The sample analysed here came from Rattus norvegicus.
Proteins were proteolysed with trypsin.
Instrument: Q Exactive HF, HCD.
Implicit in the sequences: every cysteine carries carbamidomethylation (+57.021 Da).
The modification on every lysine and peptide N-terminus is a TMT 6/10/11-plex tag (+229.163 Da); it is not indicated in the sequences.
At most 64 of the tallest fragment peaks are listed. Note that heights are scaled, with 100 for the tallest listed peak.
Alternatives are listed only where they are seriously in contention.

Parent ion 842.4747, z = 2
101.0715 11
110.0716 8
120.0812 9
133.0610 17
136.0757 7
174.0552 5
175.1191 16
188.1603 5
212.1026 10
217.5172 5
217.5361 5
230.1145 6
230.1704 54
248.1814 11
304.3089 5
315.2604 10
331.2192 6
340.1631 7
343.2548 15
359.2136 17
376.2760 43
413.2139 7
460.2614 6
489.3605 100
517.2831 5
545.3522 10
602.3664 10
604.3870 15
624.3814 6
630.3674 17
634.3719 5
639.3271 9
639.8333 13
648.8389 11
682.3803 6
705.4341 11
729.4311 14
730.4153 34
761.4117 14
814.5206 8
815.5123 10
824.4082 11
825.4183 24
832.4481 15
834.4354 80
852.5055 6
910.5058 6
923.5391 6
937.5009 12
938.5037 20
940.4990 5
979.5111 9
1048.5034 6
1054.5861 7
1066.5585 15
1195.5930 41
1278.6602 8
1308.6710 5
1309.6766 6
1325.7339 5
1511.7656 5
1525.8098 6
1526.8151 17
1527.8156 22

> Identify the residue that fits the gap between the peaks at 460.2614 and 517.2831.
The distance between the peaks is 57.0217, which fits the residue mass of glycine (G), 57.0215.

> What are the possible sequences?
ETGLMAFTN[+0.9840]LK (confidence 99%)

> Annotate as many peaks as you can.
mz,ion
120.0812,F immonium
230.1704,tag ion
331.2192,a1
359.2136,b1
376.2760,y1
460.2614,b2
489.3605,y2
517.2831,b3
604.3870,y3
630.3674,b4
705.4341,y4
761.4117,b5
832.4481,b6
852.5055,y5
923.5391,y6
979.5111,b7
1054.5861,y7
1195.5930,b9
1308.6710,b10
1309.6766,b10 M+1
1325.7339,y10

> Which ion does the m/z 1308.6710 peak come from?
Identity of m/z 1308.6710: b10 - the first 10 residues (ETGLMAFTNL), charge 1+.